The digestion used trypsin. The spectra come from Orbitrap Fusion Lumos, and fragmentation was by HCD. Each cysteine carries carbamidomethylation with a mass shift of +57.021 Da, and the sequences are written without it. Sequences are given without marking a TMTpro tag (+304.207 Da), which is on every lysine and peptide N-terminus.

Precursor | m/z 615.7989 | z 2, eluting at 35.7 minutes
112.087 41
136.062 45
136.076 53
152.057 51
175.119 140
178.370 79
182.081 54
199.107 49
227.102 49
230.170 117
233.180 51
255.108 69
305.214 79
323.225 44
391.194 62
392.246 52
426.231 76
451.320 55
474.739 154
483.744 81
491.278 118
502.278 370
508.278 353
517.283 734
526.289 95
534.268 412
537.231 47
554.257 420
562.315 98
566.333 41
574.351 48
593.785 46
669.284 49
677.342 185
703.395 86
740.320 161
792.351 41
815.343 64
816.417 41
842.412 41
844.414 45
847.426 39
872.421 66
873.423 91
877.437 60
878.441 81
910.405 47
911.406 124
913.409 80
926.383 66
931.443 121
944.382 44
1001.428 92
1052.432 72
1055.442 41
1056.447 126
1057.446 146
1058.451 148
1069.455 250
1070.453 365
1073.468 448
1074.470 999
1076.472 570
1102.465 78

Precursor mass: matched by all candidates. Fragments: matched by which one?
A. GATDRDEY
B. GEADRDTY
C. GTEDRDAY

GEADRDTY, labeled B. b and y ions matched: 1 for A, 8 for B and 1 for C.

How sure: high
Peak assignments:
imm. R-NH3	112.087
imm. Y	136.076
y1	182.081
tag ion	305.214
b6++	474.739
b2	491.278
y4-NH3	537.231
y4	554.257
b3	562.315
y5	669.284
b4	677.342
y6	740.320
b5-NH3	816.417
b6-NH3	931.443